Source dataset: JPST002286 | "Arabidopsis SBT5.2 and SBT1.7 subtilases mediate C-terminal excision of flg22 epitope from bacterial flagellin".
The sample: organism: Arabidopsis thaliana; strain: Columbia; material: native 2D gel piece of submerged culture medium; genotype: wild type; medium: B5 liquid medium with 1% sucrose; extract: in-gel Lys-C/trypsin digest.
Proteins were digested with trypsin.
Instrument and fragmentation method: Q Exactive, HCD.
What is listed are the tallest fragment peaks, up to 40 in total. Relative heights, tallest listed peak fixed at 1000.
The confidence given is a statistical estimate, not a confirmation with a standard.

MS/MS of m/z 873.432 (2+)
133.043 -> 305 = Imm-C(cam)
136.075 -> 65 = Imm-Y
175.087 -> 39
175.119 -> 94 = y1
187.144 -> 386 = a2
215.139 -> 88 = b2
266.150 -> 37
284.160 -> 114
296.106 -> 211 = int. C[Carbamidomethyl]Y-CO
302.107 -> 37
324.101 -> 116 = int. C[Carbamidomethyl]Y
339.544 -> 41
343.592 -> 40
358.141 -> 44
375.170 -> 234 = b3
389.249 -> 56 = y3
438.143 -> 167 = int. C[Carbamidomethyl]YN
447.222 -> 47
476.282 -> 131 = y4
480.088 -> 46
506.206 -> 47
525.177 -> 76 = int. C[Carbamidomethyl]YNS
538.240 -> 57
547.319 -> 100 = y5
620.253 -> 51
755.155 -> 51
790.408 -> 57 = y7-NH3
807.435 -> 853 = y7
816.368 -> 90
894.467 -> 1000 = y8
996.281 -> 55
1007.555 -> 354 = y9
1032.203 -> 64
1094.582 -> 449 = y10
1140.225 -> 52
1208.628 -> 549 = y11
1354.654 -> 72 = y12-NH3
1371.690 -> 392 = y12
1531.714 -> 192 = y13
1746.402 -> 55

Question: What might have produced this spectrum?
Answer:
1) TIC[Carbamidomethyl]YNSLSPYASTIR | 0.99

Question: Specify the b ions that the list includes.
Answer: b2 and b3.

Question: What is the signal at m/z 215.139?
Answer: m/z 215.139, ion b2, the first 2 residues (TI), charge 1+.